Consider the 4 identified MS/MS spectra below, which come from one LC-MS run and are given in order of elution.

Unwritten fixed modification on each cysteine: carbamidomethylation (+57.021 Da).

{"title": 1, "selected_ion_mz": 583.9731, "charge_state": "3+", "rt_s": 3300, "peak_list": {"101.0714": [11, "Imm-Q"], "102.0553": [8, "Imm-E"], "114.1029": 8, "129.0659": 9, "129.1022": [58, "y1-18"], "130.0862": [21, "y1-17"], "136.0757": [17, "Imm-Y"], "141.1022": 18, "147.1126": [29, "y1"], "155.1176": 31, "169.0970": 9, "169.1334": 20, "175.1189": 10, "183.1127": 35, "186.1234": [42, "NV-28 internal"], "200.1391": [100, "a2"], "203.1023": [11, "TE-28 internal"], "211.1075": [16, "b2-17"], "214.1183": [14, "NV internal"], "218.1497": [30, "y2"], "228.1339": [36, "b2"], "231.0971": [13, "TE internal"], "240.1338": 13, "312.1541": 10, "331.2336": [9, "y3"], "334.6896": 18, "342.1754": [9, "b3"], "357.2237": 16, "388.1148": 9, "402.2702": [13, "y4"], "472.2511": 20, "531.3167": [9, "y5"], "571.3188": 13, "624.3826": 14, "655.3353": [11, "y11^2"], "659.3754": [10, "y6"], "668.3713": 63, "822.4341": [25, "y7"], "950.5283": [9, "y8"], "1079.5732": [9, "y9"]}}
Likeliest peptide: NLNVTEEKYQEALAK
P(correct): 99%
Runners-up: none
Theoretical neutral mass: 1748.8945 Da

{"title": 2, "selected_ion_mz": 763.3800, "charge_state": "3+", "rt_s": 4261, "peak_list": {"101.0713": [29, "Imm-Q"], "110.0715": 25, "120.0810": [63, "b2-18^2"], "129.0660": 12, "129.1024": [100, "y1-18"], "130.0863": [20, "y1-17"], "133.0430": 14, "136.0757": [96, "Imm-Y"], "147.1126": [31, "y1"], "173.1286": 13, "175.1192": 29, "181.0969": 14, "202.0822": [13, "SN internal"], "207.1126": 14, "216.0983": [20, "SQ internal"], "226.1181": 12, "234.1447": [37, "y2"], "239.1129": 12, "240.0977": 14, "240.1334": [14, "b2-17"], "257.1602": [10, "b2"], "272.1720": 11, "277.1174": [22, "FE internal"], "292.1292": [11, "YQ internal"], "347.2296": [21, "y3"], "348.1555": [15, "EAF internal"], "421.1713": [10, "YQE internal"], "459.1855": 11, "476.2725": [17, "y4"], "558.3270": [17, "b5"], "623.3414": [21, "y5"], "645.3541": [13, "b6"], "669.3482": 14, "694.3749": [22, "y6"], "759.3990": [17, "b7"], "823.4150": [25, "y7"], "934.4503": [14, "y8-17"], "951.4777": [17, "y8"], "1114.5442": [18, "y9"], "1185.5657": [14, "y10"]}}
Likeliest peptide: KQTTVSNSQQAYQEAFEISK via the M+1 peak
P(correct): 90%
Runners-up: none
Theoretical neutral mass: 2286.1128 Da

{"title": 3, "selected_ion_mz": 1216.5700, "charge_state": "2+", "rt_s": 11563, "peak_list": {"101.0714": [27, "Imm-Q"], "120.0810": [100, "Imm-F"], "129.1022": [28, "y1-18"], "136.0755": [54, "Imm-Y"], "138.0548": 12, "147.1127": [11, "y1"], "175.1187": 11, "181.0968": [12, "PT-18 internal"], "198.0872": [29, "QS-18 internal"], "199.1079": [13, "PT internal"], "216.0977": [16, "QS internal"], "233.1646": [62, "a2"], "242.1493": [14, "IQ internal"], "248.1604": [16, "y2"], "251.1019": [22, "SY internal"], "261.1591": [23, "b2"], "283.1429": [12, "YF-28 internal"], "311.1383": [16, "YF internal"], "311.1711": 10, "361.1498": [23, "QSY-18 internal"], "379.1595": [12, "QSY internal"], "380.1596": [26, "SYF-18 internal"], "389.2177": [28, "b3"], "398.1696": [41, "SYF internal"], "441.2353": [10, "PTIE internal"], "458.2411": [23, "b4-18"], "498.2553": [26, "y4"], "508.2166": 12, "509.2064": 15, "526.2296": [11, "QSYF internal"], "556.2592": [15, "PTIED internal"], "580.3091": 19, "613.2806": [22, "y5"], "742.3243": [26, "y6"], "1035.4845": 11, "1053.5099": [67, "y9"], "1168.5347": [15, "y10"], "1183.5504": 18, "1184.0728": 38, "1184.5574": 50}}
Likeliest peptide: FIQSYFVTDYDPTIEDSYTK
P(correct): 90%
Runners-up: none
Theoretical neutral mass: 2431.1107 Da

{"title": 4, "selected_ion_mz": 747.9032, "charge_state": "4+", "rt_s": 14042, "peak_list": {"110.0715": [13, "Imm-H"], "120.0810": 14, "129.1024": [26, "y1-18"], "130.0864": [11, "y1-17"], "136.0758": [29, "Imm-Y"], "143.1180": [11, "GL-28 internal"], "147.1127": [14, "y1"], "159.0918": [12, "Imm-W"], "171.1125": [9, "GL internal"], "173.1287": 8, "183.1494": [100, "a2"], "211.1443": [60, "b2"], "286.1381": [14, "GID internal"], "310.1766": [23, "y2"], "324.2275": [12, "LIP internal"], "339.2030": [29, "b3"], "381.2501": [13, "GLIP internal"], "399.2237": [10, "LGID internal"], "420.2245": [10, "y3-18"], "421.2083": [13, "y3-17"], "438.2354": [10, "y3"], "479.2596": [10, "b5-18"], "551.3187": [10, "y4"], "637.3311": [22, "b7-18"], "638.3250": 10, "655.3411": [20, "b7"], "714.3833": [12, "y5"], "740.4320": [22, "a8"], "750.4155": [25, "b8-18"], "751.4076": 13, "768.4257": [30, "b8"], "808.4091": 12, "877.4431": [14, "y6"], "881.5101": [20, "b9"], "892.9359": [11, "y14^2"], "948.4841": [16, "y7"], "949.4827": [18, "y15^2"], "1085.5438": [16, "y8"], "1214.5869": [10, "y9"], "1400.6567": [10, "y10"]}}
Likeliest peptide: PLQGTTGLIPLLGIDVWEHAYYLQYK
P(correct): 99%
Runners-up: none
Theoretical neutral mass: 2987.5797 Da

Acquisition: The origin of the sample is Homo sapiens. The peptide ions were fragmented by HCD.